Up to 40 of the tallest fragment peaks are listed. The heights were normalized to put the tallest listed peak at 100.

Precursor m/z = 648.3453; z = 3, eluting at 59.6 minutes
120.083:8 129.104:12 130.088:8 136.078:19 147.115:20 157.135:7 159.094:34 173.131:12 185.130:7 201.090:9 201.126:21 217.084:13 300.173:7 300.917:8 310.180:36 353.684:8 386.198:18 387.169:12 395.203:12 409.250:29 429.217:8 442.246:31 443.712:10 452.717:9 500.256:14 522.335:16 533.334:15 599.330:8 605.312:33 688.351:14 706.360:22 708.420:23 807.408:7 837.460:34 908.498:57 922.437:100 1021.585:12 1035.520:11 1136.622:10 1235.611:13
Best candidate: RIGDYTTDIAEWIVYK
P(correct): 99%
Mods: none | Elemental formula: C90H135N21O27 | Theoretical neutral mass: 1941.9836 Da | Intensity explained: 87% | Order not shown by the fragments: R1-D4
Peak identities:
ion	m/z
y1-H2O	129.104
y1-NH3	130.088
immonium Y	136.078
y1	147.115
internal-IA-CO	157.135
immonium W	159.094
internal-IA	185.130
internal-AE	201.090
internal-TD	217.084
internal-WI	300.173
y2	310.180
b6++	353.684
internal-AEW	387.169
b7-H2O++	395.203
y3	409.250
internal-EWI	429.217
b4	442.246
b8-H2O++	452.717
internal-IAEW	500.256
y4	522.335
b5	605.312
b6-H2O	688.351
b6	706.360
y5	708.420
b7	807.408
y6	837.460
y7	908.498
b8	922.437
y8	1021.585
b9	1035.520
y9	1136.622
b11	1235.611

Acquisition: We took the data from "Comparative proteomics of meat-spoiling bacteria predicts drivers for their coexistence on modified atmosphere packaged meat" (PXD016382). The digestion used trypsin. Spectra from Q Exactive HF-X, fragmentation method HCD.